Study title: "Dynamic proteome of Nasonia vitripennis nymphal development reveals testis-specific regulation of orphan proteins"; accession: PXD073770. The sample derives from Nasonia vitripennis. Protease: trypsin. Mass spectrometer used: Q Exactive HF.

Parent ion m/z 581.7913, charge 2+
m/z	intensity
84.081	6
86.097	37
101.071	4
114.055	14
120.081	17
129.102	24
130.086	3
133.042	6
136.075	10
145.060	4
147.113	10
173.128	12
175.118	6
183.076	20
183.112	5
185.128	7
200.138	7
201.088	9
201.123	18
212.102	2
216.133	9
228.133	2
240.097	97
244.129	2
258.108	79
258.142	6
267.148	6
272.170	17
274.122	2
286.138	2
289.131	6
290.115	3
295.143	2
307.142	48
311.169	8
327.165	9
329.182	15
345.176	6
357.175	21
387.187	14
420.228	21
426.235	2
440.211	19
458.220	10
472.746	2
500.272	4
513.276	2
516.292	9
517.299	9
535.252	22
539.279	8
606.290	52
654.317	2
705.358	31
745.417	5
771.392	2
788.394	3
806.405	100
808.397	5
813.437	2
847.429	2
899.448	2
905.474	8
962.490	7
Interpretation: (+42.01)-ASGVTVADIC(+57.02)K [very strong]
Modified residues: acetylation on the N-terminus and carbamidomethylation on C10
Calculated mass: 1161.5700 Da
Mass error: -1.7 ppm
Share of listed intensity explained: 83%
Bonds covered: 10 of 10
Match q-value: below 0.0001
Peaks accounted for:
| m/z | ion |
|---|---|
| 84.081 | Imm-K-NH3 |
| 86.097 | Imm-L/I |
| 114.055 | b1 |
| 129.102 | y1-H2O |
| 130.086 | y1-NH3 |
| 133.042 | Imm-C(cam) |
| 145.060 | SG internal |
| 147.113 | y1 |
| 173.128 | VT-CO internal |
| 183.076 | b2-H2O |
| 183.112 | VT-H2O internal |
| 201.088 | b2 |
| 201.123 | VT internal |
| 240.097 | b3-H2O |
| 244.129 | SGV internal |
| 258.108 | b3 |
| 258.142 | GVT internal |
| 274.122 | IC(+57.02) internal |
| 286.138 | VAD internal |
| 289.131 | y2-H2O |
| 290.115 | y2-NH3 |
| 307.142 | y2 |
| 329.182 | a4 |
| 345.176 | SGVT internal |
| 357.175 | b4 |
| 387.187 | TVAD internal |
| 420.228 | y3 |
| 440.211 | b5-H2O |
| 458.220 | b5 |
| 472.746 | y9-H2O++ |
| 535.252 | y4 |
| 539.279 | b6-H2O |
| 606.290 | y5 |
| 705.358 | y6 |
| 788.394 | y7-H2O |
| 806.405 | y7 |
| 905.474 | y8 |
| 962.490 | y9 |